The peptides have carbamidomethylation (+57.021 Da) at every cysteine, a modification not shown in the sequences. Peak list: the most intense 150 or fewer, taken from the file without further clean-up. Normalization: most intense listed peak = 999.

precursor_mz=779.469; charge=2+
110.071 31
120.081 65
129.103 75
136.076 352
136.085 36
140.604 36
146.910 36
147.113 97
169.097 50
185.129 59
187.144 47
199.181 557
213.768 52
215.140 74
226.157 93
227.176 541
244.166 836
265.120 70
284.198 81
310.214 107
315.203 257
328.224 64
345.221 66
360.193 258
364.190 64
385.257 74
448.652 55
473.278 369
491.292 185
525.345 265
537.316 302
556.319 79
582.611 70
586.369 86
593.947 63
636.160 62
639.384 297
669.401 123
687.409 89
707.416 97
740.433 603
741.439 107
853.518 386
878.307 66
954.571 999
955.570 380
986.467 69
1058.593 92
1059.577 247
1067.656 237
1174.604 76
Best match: ILYTITLTNPLAPK
Reliability: 98%
PTMs: none | Molecular formula: C74H124N16O20 | Calculated monoisotopic mass: 1556.9178 Da | Explained intensity: 77% | Bond coverage: 10 of 13 | From protein: Protein Aster-B (GRAMD1B, Q3KR37) | Location: 428-441 | Species: Homo sapiens | Order not fixed by the main ion series: Y3-T4, P10-L11
Peak identities: 147.113 -> y1 | 244.166 -> y2 | 315.203 -> y3 | 525.345 -> y5 | 639.384 -> y6 | 740.433 -> y7 | 853.518 -> y8 | 954.571 -> y9 | 1067.656 -> y10 | 227.176 -> b2 | 491.292 -> b4 | 129.103 -> y1-H2O | 226.157 -> y2-H2O | 473.278 -> b4-H2O | 586.369 -> b5-H2O | 687.409 -> b6-H2O | 199.181 -> a2 | 169.097 -> int(AP) | 185.129 -> int(LA) | 187.144 -> int(TI-CO) | 215.140 -> int(TI) | 265.120 -> int(YT) | 310.214 -> int(ITL-H2O) | 328.224 -> int(ITL) | 136.076 -> imm. Y | 741.439 -> y7 13C | 955.570 -> y9 13C

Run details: The sample was taken from Homo sapiens. The technique used to fragment the peptides was HCD.